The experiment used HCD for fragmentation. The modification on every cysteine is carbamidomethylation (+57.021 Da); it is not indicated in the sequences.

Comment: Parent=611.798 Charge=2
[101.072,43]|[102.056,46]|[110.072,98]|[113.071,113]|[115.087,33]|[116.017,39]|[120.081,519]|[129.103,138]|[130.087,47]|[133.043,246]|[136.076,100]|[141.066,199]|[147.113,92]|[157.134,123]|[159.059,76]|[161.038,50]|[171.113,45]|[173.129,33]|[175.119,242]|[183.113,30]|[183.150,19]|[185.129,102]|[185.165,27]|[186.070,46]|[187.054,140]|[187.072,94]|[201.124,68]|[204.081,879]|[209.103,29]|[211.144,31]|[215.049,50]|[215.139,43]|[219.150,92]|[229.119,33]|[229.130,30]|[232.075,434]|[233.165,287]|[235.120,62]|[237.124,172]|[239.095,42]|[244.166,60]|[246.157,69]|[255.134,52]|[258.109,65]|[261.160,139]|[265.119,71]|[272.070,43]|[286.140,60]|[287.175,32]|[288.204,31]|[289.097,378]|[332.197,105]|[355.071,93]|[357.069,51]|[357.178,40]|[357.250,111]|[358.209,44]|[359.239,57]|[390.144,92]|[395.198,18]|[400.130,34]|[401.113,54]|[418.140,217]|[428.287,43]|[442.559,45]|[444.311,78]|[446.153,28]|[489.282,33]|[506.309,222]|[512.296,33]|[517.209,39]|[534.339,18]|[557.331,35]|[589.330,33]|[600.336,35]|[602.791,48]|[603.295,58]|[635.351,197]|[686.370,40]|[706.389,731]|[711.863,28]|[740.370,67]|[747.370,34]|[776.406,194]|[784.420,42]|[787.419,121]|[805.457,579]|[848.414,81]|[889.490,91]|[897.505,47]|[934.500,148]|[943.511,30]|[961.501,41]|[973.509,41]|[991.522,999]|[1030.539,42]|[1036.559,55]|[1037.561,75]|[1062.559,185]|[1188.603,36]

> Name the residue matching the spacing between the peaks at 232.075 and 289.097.
The observed gap, 57.022, agrees with the residue mass of glycine (G), 57.021.

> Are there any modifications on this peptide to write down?
Negative.

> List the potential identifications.
CAGEVAEFLAR
Match probability: 0.99
Runners-up: none in contention

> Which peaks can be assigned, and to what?
102.056 E immonium, 120.081 F immonium, 133.043 a1, 171.113 internal VA, 175.119 y1, 187.072 internal GE, 201.124 internal EV-CO, 204.081 a2, 229.119 internal EV, 229.130 y2-NH3, 232.075 b2, 233.165 internal FL-CO, 246.157 y2, 258.109 internal AGE, 261.160 internal FL, 286.140 internal GEV, 289.097 b3, 357.178 internal AGEV, 359.239 y3, 390.144 a4, 400.130 b4-H2O, 418.140 b4, 489.282 y4-NH3, 506.309 y4, 517.209 b5, 602.791 precursor-H2O++, 603.295 precursor-H2O++ iso1, 635.351 y5, 706.389 y6, 805.457 y7, 934.500 y8, 973.509 y9-H2O, 991.522 y9, 1062.559 y10
Probably co-isolated: ALFLYTSHLR, charge 2, m/z 610.84; its peaks: 185.129 b2, 288.204 y2, 332.197 b3, 512.296 y4, 776.406 y6, 889.490 y7, 1036.559 y8